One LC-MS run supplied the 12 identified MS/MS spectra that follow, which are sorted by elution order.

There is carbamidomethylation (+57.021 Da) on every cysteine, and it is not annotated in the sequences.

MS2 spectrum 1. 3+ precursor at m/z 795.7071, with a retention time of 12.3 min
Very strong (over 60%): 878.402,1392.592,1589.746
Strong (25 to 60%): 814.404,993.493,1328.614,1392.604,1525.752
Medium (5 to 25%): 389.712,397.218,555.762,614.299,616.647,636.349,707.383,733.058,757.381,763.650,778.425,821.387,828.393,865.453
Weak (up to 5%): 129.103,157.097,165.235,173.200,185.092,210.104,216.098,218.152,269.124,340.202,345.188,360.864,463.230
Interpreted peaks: [(821.387, "y(7)"), (878.402, "y(8) +G"), (1392.604, "y(13)"), (269.124, "b(4)"), (397.218, "b(5) +K"), (636.349, "b(8) +PAA"), (707.383, "b(9) +A"), (778.425, "b(10) +A"), (389.712, "b(10)++"), (865.453, "b(11) +S"), (757.381, "y(7)-CH4SO"), (814.404, "y(8)-CH4SO"), (1328.614, "y(13)-CH4SO"), (345.188, "b(9)-H2O++")]
Sequence: GPGGKPAAAASQPSNTDGPSLDM(+15.99)SR, probability 90%
Share of listed intensity explained: 46%; Cleavages seen: 9 of 24; Order not fixed by the main ion series: G1-G4, P6-A8, P13-D17, P19-R25

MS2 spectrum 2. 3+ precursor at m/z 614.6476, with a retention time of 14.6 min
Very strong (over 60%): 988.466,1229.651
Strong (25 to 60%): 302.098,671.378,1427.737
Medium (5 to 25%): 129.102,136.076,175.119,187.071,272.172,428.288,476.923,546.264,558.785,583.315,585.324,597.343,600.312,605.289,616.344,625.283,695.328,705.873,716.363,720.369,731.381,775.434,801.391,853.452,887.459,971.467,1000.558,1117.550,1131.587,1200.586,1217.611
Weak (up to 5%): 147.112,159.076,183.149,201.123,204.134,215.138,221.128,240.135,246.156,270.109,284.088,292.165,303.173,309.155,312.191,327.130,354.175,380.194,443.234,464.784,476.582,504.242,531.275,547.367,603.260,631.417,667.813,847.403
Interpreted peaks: [(147.112, "y(1) +K"), (204.134, "y(2) +G"), (504.242, "y(5) +GEN"), (605.289, "y(6) +T"), (988.466, "y(10)"), (558.785, "y(11)++ +K"), (1217.611, "y(12) +T"), (1427.737, "y(14) +PI"), (187.071, "b(2) +DA"), (302.098, "b(3) +D"), (129.102, "y(1)-H2O"), (1200.586, "y(12)-NH3"), (284.088, "b(3)-H2O"), (159.076, "a(2)"), (312.191, "internal-PIT")]
Sequence: DADLPITKGPQTTGENGK, probability 99%
Share of listed intensity explained: 36%; Cleavages seen: 10 of 17; Order not fixed by the main ion series: D1-A2, P5-I6, G9-T12, G14-N16

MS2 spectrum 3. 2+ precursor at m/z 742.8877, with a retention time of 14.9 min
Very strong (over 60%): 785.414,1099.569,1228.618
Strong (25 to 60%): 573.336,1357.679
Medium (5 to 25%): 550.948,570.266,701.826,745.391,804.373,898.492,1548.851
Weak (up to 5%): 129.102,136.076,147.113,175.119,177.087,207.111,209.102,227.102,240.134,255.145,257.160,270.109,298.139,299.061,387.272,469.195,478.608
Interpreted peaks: [(175.119, "y(1) +R"), (387.272, "y(3) +VL"), (573.336, "y(5) +GE"), (785.414, "y(7) +PD"), (898.492, "y(8) +L"), (1099.569, "y(10) +SN"), (1228.618, "y(11) +E"), (257.160, "b(2) +KQ"), (240.134, "b(2)-NH3"), (270.109, "internal-PDG")]
Sequence: KQESNLPDGEVLR, probability 99%
Share of listed intensity explained: 72%; Cleavages seen: 7 of 12; Order not fixed by the main ion series: K1-Q2, S4-N5, P7-D8, G9-E10, V11-L12

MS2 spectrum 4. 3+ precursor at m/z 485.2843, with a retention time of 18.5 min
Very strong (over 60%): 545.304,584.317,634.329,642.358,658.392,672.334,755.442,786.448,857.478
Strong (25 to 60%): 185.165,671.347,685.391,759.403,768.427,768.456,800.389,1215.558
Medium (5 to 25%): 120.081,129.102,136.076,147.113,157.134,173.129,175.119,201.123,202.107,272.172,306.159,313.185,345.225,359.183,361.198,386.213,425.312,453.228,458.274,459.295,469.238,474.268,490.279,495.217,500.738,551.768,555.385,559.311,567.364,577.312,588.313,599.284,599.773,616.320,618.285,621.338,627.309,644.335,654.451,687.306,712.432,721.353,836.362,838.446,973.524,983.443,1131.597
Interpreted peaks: [(175.119, "y(1) +R"), (272.172, "y(2) +P"), (386.213, "y(3) +N"), (584.317, "y(5) +PT"), (671.347, "y(6) +S"), (800.389, "y(7) +E"), (555.385, "b(5)"), (654.451, "b(6) +V")]
Sequence: TKLVLVESPTNPR, probability 99%
Share of listed intensity explained: 15%; Cleavages seen: 7 of 12; Order not fixed by the main ion series: T1-L5, P9-T10

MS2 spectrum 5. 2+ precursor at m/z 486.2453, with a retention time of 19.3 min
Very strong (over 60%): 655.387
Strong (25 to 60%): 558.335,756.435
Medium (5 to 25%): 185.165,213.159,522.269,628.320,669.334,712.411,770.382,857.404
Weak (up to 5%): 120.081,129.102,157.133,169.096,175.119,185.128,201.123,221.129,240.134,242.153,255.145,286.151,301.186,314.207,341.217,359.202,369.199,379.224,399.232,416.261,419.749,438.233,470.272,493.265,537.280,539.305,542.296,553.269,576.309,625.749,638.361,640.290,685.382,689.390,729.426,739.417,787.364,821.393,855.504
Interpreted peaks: [(438.233, "y(4)"), (553.269, "y(5) +D"), (640.290, "y(6) +S"), (787.364, "y(7) +F"), (185.128, "b(2) +LA"), (129.102, "y(1)-H2O"), (201.123, "y(2)-NH3"), (157.133, "a(2)"), (120.081, "immonium F")]
Sequence: LAFSDGYAK, probability 90%
Share of listed intensity explained: 5%; Cleavages seen: 4 of 8; Order not fixed by the main ion series: L1-A2, G6-K9
Probable second peptide in the scan: LVTPAALQR, 2+, precursor 484.80. Ions: y(1) 175.119, b(2) 213.159, b(3) 314.207, y(3) 416.261, y(5) 558.335, y(6) 655.387, y(7) 756.435, y(8) 855.504

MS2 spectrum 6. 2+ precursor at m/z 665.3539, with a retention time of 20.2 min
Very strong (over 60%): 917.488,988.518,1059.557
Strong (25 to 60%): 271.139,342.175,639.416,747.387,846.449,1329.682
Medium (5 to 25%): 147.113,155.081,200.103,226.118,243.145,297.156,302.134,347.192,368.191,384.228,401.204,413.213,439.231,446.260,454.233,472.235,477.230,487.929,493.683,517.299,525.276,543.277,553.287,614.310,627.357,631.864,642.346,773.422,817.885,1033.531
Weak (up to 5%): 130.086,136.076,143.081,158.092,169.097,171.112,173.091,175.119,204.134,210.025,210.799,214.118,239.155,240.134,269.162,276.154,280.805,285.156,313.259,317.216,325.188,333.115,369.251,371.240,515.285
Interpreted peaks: [(147.113, "y(1) +K"), (276.154, "y(2) +E"), (347.192, "y(3) +A"), (446.260, "y(4) +V"), (517.299, "y(5) +A"), (747.387, "y(7) +TE"), (846.449, "y(8) +V"), (917.488, "y(9) +A"), (988.518, "y(10) +A"), (1059.557, "y(11) +A"), (200.103, "b(3) +AGA"), (271.139, "b(4) +A"), (342.175, "b(5) +A"), (413.213, "b(6) +A"), (130.086, "y(1)-NH3"), (243.145, "a(4)"), (143.081, "internal-AA"), (171.112, "internal-AV"), (214.118, "internal-AAA"), (285.156, "internal-AAAA"), (302.134, "internal-TEA"), (401.204, "internal-AVTE")]
Sequence: AGAAAAAVTEAVAEK, probability 99%
Share of listed intensity explained: 60%; Cleavages seen: 11 of 14; Order not fixed by the main ion series: A1-A3, T9-E10

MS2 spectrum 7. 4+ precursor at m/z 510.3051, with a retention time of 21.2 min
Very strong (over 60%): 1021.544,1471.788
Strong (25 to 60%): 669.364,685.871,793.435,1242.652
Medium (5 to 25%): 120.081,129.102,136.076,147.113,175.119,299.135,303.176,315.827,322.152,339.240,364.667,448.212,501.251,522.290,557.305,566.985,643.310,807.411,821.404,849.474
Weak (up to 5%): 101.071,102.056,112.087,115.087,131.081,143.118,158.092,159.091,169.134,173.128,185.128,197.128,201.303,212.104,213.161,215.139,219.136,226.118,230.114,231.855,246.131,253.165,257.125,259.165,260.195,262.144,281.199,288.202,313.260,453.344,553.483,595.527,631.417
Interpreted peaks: [(175.119, "y(1) +R"), (303.176, "y(3) +AG"), (557.305, "y(10)++"), (1242.652, "y(11) +E"), (685.871, "y(12)++ +K"), (1471.788, "y(13) +T"), (849.474, "y(15)++ +LI"), (158.092, "y(1)-NH3"), (313.260, "a(3)"), (102.056, "immonium E"), (112.087, "immonium R-NH3")]
Sequence: KVLLITKEERPDVTLAGR, probability 90%
Share of listed intensity explained: 35%; Cleavages seen: 7 of 17; Order not fixed by the main ion series: K1-L3, E9-L15, A16-G17

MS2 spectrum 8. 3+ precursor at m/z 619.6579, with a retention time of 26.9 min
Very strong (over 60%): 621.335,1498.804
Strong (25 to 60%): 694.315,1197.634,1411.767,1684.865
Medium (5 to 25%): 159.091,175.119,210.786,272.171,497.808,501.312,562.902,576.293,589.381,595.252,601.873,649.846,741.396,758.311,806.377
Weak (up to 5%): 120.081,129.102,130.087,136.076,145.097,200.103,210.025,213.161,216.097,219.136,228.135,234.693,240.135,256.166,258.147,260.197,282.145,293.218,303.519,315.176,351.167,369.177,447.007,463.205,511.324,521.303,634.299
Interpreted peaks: [(175.119, "y(1) +R"), (501.312, "y(4) +VVQ"), (1197.634, "y(10)"), (649.846, "y(11)++ +T"), (1411.767, "y(12) +L"), (1498.804, "y(13) +S"), (1684.865, "y(14) +W"), (741.396, "y(13)-NH3++"), (145.097, "a(2)"), (200.103, "internal-AQ"), (228.135, "internal-VQ"), (159.091, "immonium W")]
Sequence: TAWSLTPAQREDVVQR, probability 90%
Share of listed intensity explained: 49%; Cleavages seen: 7 of 15; Order not fixed by the main ion series: T1-A2, P7-D12, V13-Q15

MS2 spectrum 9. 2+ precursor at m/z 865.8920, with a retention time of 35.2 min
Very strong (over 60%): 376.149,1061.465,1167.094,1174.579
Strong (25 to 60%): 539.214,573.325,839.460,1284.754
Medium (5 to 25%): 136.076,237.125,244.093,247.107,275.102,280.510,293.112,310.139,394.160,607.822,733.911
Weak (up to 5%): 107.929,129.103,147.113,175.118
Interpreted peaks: [(147.113, "y(1) +K"), (573.325, "y(5)"), (1061.465, "y(10)"), (1174.579, "y(11) +L"), (293.112, "b(2) +(+42.01)-SY"), (394.160, "b(3) +T"), (129.103, "y(1)-H2O"), (275.102, "b(2)-H2O"), (376.149, "b(3)-H2O"), (539.214, "b(4)-H2O"), (136.076, "immonium Y")]
Sequence: (+42.01)-SYTYLNDDGSPETVK, probability 90%
Share of listed intensity explained: 63%; Cleavages seen: 6 of 14; Order not fixed by the main ion series: S1-Y2, N6-S10, P11-V14

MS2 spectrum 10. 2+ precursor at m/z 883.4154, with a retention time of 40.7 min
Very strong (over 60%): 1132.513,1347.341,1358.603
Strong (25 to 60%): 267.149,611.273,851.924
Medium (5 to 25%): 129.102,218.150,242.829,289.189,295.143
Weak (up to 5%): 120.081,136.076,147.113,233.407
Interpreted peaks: [(147.113, "y(1) +K"), (218.150, "y(2) +A"), (289.189, "y(3) +A"), (1132.513, "y(12)"), (1358.603, "y(14) +PE"), (295.143, "b(2) +FF"), (129.102, "y(1)-H2O"), (267.149, "a(2)"), (120.081, "immonium F")]
Sequence: FFLPEGSEDSPEAAAAK, probability 90%
Share of listed intensity explained: 61%; Cleavages seen: 6 of 16; Order not fixed by the main ion series: P4-E5, G6-A14

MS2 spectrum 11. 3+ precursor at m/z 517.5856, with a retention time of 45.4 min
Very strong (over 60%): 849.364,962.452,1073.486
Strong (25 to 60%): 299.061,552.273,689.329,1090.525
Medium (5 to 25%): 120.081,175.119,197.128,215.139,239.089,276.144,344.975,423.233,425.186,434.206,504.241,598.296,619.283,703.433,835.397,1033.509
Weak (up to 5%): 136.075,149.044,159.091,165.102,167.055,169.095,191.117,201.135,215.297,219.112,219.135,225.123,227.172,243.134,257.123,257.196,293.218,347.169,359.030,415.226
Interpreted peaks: [(175.119, "y(1) +R"), (423.233, "y(3) +FT"), (552.273, "y(4) +E"), (689.329, "y(5) +H"), (849.364, "y(6) +C"), (425.186, "y(6)++"), (962.452, "y(7) +I"), (1090.525, "y(8) +Q"), (619.283, "y(9)++ +F"), (243.134, "b(2) +EL"), (1073.486, "y(8)-NH3"), (225.123, "b(2)-H2O"), (215.139, "a(2)"), (191.117, "internal-AF-CO"), (219.112, "internal-AF"), (347.169, "internal-AFQ"), (120.081, "immonium F")]
Sequence: ELAFQICHEFTR, probability 99%
Share of listed intensity explained: 72%; Cleavages seen: 9 of 11; Order not fixed by the main ion series: E1-L2, F10-T11

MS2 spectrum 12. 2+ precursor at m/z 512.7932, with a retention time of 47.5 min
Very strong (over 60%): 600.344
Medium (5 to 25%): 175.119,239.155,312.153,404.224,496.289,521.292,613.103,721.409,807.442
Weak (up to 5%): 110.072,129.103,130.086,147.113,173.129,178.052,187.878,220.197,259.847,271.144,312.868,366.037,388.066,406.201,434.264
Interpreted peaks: [(175.119, "y(1) +R"), (404.224, "y(4) +TGA"), (600.344, "y(6) +PV"), (312.153, "b(3) +(-17.03)-QIS")]
Sequence: (-17.03)-QISLPVTGAR, probability 90%
Share of listed intensity explained: 53%; Cleavages seen: 4 of 9; Order not fixed by the main ion series: Q1-S3, P5-V6, T7-A9

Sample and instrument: This one is from Chlamydomonas reinhardtii. Cells disrupted with glass beads; membrane-enriched pellet solubilized in SDS/Laemmli, stacked in NuPAGE gel, in-gel trypsin digestion; nanoLC-MS/MS on a C18 column with 120-min gradient, Q Exactive HF, label-free. The protein sample was treated with trypsin for digestion. MS/MS acquired on Q Exactive HF.